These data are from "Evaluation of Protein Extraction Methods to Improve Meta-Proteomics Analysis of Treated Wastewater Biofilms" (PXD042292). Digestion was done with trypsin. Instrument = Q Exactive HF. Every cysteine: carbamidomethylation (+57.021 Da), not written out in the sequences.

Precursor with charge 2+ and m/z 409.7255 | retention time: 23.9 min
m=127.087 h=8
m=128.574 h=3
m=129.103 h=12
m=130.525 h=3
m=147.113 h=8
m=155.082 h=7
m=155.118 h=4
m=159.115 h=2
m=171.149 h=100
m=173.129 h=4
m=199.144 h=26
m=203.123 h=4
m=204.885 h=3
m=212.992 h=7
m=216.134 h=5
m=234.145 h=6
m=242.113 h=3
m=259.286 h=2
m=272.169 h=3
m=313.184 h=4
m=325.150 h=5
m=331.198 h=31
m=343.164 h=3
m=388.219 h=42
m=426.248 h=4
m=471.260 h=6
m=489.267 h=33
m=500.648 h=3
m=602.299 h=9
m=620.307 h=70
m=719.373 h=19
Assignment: VVMTGPSK - firm
PTMs: none
Error: -0.4 ppm
Intensity explained: 89%
Neutral mass: 817.436 Da
Assigned peaks:
147.11  y1+
234.15  y2+
331.20  y3+
388.22  y4+
489.27  y5+
620.31  y6+
719.37  y7+
199.14  b2+
129.10  y1-H2O+
216.13  y2-H2O+
313.18  y3-H2O+
471.26  y5-H2O+
602.30  y6-H2O+
171.15  a2+
127.09  int(GP-CO)
155.08  int(GP)
242.11  int(GPS)
343.16  int(TGPS)